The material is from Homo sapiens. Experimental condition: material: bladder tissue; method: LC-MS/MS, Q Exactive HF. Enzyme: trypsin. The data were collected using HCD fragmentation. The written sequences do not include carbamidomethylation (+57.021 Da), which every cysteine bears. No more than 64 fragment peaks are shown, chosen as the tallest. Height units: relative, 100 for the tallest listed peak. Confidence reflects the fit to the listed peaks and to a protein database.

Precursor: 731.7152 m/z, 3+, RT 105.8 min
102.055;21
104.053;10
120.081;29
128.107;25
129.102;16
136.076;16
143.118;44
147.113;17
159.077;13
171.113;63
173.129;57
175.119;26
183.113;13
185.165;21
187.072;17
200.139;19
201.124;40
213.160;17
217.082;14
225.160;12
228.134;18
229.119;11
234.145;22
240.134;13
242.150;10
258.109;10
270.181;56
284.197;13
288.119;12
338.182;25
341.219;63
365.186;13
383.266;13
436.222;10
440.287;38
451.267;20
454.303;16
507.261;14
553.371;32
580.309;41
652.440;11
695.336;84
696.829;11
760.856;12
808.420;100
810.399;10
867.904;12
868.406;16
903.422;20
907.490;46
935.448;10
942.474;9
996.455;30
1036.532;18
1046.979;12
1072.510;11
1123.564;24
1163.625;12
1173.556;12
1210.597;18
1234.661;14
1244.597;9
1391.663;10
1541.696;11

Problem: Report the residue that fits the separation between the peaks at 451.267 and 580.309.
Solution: The peaks are 129.042 apart, matching glutamate (E) with residue mass 129.043.

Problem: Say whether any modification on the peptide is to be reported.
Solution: No.

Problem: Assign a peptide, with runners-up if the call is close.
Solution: AVVAVLVDDTSSEVLDELYR 0.99

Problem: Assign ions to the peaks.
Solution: y1 175.119 | y2 338.182 | y3 451.267 | y4 580.309 | y5 695.336 | y6 808.420 | y7 907.490 | y8 1036.532 | y9 1123.564 | y10 1210.597 | y13 1541.696 | b2 171.113 | b3 270.181 | b4 341.219 | b5 440.287 | b6 553.371 | b7 652.440 | a2 143.118 | internal-VL-CO 185.165 | internal-EV-CO 201.124 | internal-VL 213.160 | internal-DT 217.082 | internal-EV 229.119 | internal-AVL 284.197 | internal-VAVL 383.266 | E immonium 102.055 | Y immonium 136.076

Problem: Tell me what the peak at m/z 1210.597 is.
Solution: m/z 1210.597: y10, the last 10 residues (SSEVLDELYR), charge 1+.

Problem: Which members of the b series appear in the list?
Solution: b2, b3, b4, b5, b6 and b7.

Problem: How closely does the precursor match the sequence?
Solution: The calculated m/z is 731.7144, so the error is +1.2 ppm.

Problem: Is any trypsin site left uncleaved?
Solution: None present.